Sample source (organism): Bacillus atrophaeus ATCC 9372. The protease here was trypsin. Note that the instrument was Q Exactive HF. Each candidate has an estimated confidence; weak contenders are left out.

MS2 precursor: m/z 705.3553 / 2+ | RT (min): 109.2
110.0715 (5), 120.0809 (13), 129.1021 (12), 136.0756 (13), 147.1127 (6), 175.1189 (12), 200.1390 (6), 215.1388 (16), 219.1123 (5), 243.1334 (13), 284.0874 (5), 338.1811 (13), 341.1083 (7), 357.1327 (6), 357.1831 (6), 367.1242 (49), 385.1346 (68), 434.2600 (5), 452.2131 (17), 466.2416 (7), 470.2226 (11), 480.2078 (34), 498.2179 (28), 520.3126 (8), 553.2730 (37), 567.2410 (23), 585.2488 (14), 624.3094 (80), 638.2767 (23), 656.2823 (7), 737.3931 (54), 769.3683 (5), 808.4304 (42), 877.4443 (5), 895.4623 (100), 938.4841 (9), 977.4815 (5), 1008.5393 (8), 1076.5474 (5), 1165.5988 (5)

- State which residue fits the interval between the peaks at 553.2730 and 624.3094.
  A residue mass of 71.0371, that of alanine (A), matches the observed gap of 71.0364.

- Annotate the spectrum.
  136.0756 [Y immonium] | 175.1189 [y1] | 215.1388 [TL internal] | 284.0874 [b3-NH3] | 338.1811 [y2] | 385.1346 [b4-NH3] | 466.2416 [y3] | 498.2179 [b5-NH3] | 553.2730 [y4] | 585.2488 [b6-NH3] | 624.3094 [y5] | 656.2823 [b7-NH3] | 737.3931 [y6] | 769.3683 [b8-NH3] | 808.4304 [y7] | 877.4443 [y8-H2O] | 895.4623 [y8] | 1008.5393 [y9]

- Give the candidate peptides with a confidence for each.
    QGDTLSAIASQYR: firm, 99%

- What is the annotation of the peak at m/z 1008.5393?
  The identity of the m/z 1008.5393 peak is y9: the last 9 residues (LSAIASQYR), charge 1+.

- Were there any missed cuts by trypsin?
  None present.